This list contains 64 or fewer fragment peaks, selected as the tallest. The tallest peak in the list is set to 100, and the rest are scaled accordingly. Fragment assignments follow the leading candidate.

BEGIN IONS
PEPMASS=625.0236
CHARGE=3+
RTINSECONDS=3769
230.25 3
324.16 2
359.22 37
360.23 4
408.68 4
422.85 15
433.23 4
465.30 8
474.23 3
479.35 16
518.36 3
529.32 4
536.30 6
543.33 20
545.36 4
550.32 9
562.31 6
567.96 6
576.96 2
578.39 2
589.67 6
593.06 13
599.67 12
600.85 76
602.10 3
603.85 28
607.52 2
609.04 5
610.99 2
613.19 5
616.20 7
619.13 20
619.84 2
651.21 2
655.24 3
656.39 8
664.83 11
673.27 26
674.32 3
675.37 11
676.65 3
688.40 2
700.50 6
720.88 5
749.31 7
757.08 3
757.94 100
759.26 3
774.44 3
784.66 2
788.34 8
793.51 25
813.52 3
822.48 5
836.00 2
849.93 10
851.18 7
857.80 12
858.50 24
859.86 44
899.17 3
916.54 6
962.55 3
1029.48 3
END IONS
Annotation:
474.23  y4+
545.36  y5+ +A
673.27  y6+ +Q
788.34  y7+ +D
916.54  y8+ +Q
1029.48  y9+ +I
422.85  b3++ +(+229.16)-EK(+229.16)Q
479.35  b4++ +I
543.33  b5++ +Q
600.85  b6++ +D
664.83  b7++ +Q
700.50  b8++ +A
793.51  b10++ +DA
849.93  b11++ +L
688.40  a2+
359.22  y3+ or b1+
757.94  y11++ or b9++
619.13  precursor-H2O+++
674.32  y6+ M+1
Possible sequences:
- (+229.16)-EK(+229.16)QIQDQADALR | 99%
Modified residues: a TMT 6/10/11-plex tag on the N-terminus and a TMT 6/10/11-plex tag on K2 | Chemical formula: C74[13C]8H139N21[15N]2O26 | Protein's organism: Paratrimastix pyriformis | Stretches of unproven order: E1-Q3, D9-A10

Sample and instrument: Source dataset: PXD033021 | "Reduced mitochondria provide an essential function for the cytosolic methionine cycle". The sample analysed here came from Paratrimastix pyriformis. Conditions of this sample: material: cells; tmt channels: differential centrifugation subcellular fractions (LOPIT). The proteins underwent trypsin digestion. The instrument was Orbitrap Fusion, and the fragmentation method was CID. Fragment m/z values are accurate only to about 0.5.